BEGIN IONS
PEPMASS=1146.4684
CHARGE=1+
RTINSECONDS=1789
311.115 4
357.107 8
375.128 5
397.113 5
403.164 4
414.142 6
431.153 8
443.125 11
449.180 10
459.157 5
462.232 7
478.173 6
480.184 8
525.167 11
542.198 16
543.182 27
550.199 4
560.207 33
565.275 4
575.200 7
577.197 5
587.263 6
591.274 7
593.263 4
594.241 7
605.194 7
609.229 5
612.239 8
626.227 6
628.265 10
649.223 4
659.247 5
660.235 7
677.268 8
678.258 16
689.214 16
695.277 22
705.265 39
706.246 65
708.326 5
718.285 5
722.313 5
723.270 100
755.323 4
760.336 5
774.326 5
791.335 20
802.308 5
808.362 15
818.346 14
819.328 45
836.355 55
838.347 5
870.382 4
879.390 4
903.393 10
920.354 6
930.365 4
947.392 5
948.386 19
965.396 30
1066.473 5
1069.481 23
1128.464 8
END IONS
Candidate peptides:
1. ENMGQYIEY | near certain, 99%
Mods: none; Matched intensity: 65%; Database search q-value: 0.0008; Source protein: 15-hydroxyprostaglandin dehydrogenase [NAD(+)] (HPGD, P15428); Protein's organism: Homo sapiens; Measured neutral mass: 1145.461 Da; Stretches of unproven order: E1-N2, G4-Q5
Peak annotations:
b6	723.270
b6-NH3	706.246
b7	836.355
b7-NH3	819.328
b6-H2O	705.265
b5	560.207
b8	965.396
b5-NH3	543.182
a6	695.277
b8-NH3	948.386
b5-H2O	542.198
a7	808.362
b7-H2O	818.346
y7	903.393
precursor-H2O	1128.464
internal MGQY	480.184
internal GQYI	462.232
y4	587.263
b4-H2O	414.142
b3	375.128
b8-H2O	947.392
y6-NH3	755.323
y2	311.115

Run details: The material is from Homo sapiens. Pleural effusion cells lysed; HLA class I complexes immunoprecipitated with W6/32 on Protein A resin, eluted with 10% acetic acid, filtered through a 5 kDa cutoff; Evosep One Whisper 20 SPD, timsTOF Pro 2 DDA with iRT peptides. Conditions of this sample: material: pleural effusion cells; clinical group: epithelioid malignant pleural mesothelioma; extract: HLA class I peptides (W6/32 immunoprecipitation). The peptides were analyzed without enzymatic digestion. Mass spectrometer used: Bruker Daltonics timsTOF series.